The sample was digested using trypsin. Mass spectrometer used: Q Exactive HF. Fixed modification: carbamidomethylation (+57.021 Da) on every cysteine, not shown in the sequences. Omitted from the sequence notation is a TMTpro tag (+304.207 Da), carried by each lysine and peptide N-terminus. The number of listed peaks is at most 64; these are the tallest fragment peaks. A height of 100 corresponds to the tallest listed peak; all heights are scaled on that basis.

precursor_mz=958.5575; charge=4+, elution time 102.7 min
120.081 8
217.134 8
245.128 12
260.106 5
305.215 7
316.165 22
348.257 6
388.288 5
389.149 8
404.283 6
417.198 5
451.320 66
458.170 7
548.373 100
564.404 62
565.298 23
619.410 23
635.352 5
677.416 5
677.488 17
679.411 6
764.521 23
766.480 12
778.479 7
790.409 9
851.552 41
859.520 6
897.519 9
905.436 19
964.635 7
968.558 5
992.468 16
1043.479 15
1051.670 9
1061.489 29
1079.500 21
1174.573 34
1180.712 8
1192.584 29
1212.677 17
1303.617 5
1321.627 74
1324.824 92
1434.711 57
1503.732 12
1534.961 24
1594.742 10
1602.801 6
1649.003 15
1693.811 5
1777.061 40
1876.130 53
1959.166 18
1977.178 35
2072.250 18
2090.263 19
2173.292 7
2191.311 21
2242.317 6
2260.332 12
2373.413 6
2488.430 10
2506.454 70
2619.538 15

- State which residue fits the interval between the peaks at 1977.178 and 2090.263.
  Measured gap 113.085 versus residue mass 113.084: a match to leucine or isoleucine (L/I).

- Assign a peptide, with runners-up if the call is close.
  VGAFVNKPINQVTLTSLDIPFAMFAPK
P(correct): 99%

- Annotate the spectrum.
  548.373 -> y2; 1324.824 -> b7; 2506.454 -> b18; 451.320 -> y1; 1876.130 -> b12; 1777.061 -> b11; 1977.178 -> b13; 1534.961 -> b9; 619.410 -> y3; 316.165 -> internal-PFA; 2191.311 -> b15; 2090.263 -> b14; 2072.250 -> b14-H2O; 1959.166 -> b13-H2O; 1212.677 -> y8; 2619.538 -> b19; 1649.003 -> b10; 2260.332 -> b16-H2O; 245.128 -> internal-PF; 766.480 -> y4; 2488.430 -> b18-H2O; 897.519 -> y5; 217.134 -> internal-PF-CO; 120.081 -> immonium F; 2173.292 -> b15-H2O; 778.479 -> b5; 305.215 -> cleaved tag; 2373.413 -> b17-H2O; 679.411 -> b4; 404.283 -> b1; 968.558 -> y6; 417.198 -> internal-TSLD

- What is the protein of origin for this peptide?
  Autophagy-related protein 13 (Atg13, A0A8I5Y5V4), residues 406 to 432.

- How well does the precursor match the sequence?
  Theoretical m/z = 958.5570, thus error = +0.5 ppm.

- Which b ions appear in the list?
  b1, b4, b5, b7, b9, b10, b11, b12, b13, b14, b15, b18 and b19.